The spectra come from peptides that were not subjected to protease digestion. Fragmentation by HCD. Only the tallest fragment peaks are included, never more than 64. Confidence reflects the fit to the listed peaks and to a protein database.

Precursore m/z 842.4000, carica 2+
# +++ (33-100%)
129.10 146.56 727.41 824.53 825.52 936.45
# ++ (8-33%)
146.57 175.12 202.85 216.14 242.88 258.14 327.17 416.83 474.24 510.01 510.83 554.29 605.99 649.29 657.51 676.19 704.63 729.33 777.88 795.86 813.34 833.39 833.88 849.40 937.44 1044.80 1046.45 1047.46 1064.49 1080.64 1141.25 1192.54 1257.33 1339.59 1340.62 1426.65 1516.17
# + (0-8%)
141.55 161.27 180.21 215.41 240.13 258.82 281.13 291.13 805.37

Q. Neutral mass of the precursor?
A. 1682.785 Da [(m/z − 1.00728) × 2].

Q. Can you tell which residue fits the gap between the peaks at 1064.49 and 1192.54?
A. The match is glutamine (Q): gap 128.05, residue mass 128.06.

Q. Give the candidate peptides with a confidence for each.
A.
  (ac)-SKSFQQSSLSRDSQG | 99%

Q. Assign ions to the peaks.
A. 936.45: y9, 1426.65: y13, 1192.54: y11, 1064.49: y10, 327.17: b3-H2O, 833.88: p-NH3^2, 849.40: y8, 777.88: y14^2, 1047.46: y10-NH3, 258.14: b2, 833.39: p-H2O^2, 649.29: y6, 474.24: b4-H2O, 291.13: y3, 240.13: b2-H2O

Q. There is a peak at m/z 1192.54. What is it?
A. m/z: 1192.54 | Ion: y11 | Description: the last 11 residues (QQSSLSRDSQG), charge 1+

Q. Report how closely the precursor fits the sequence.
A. The error is -0.3 ppm relative to the theoretical m/z of 842.4003.

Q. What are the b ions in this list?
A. b2.